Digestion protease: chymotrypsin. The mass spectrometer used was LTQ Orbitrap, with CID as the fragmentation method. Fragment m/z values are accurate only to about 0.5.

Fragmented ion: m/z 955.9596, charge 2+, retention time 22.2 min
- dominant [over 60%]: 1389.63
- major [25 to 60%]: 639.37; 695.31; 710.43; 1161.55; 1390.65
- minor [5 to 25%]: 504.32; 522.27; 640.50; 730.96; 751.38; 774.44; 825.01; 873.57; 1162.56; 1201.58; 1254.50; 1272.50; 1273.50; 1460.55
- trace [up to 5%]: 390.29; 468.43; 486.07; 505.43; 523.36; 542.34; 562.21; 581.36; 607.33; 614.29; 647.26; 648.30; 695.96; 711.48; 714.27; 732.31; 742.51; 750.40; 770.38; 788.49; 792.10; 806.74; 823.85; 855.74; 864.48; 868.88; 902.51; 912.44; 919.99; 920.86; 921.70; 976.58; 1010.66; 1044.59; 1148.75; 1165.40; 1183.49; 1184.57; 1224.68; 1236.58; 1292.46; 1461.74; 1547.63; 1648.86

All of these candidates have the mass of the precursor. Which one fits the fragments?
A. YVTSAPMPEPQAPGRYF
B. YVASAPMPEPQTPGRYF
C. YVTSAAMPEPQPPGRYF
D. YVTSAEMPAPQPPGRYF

Chosen: A (YVTSAPMPEPQAPGRYF). b and y ion matches: 23 for A, 9 for B, 15 for C and 15 for D.

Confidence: very strong, 99%
What each peak is: [(1389.63, "y12"), (639.37, "y5"), (1161.55, "y10"), (1390.65, "y12 isotope"), (695.31, "y12++"), (710.43, "y6"), (1272.50, "b12"), (825.01, "y15++"), (873.57, "b16++"), (1201.58, "b11"), (1162.56, "y10 isotope"), (504.32, "b5-H2O"), (730.96, "y13++"), (1254.50, "b12-H2O"), (1460.55, "y13"), (774.44, "y14++"), (1273.50, "b12 isotope"), (522.27, "b5"), (640.50, "y5 isotope"), (732.31, "b7-H2O"), (581.36, "y10++"), (750.40, "b7"), (711.48, "y6 isotope"), (468.43, "y8++"), (1461.74, "y13 isotope"), (1648.86, "y15"), (1183.49, "b11-H2O"), (1547.63, "y14"), (1292.46, "y11"), (505.43, "b5-H2O isotope"), (523.36, "b5 isotope"), (542.34, "y4")]